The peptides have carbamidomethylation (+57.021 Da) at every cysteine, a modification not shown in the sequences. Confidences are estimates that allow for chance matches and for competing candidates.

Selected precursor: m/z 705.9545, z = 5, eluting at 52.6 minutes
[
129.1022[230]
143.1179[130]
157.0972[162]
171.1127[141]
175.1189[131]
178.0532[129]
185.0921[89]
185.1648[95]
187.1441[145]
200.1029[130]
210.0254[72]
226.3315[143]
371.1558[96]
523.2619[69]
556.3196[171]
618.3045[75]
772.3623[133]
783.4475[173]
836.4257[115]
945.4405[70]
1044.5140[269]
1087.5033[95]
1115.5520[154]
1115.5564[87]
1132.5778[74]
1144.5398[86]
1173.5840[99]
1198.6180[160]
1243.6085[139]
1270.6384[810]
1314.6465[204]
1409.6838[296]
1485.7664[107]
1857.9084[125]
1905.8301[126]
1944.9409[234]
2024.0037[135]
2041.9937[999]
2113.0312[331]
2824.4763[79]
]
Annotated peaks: [(175.1189, "y1"), (1173.5840, "y11"), (1270.6384, "y12"), (1485.7664, "y14"), (836.4257, "y15++"), (1857.9084, "y17"), (1944.9409, "y18"), (2041.9937, "y19"), (2113.0312, "y20"), (157.0972, "b2"), (618.3045, "b6"), (1044.5140, "b10"), (1115.5520, "b11"), (1243.6085, "b12"), (1314.6465, "b13"), (129.1022, "a2"), (143.1179, "int. AV-CO"), (171.1127, "int. AV"), (185.0921, "int. PS"), (200.1029, "int. AQ"), (371.1558, "int. PSGE")]
Match: VGSSMRPSLEAQAVAPSGEWSKPPSGSAVEDQKR, fairly confident
Molecular formula: C149H241N45O52S | Calculated monoisotopic mass: 3524.7318 Da | Precursor error: +1.2 ppm | Backbone bonds with an ion: 15 of 33 | Protein: Protein bassoon (Bsn, O88778) | Protein positions: 724-757 | Organism: Rattus norvegicus | Stretches of unproven order: V1-G2, S3-R6, P7-E10, G18-E19, S21-K22, P24-K33

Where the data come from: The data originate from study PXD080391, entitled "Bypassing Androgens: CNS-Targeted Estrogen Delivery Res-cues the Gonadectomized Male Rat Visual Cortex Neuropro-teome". Organism: Rattus norvegicus. Conditions of this sample: strain: Brown Norway; material: visual cortex. Peptides were produced with trypsin as the protease. The data come from Orbitrap Exploris 480.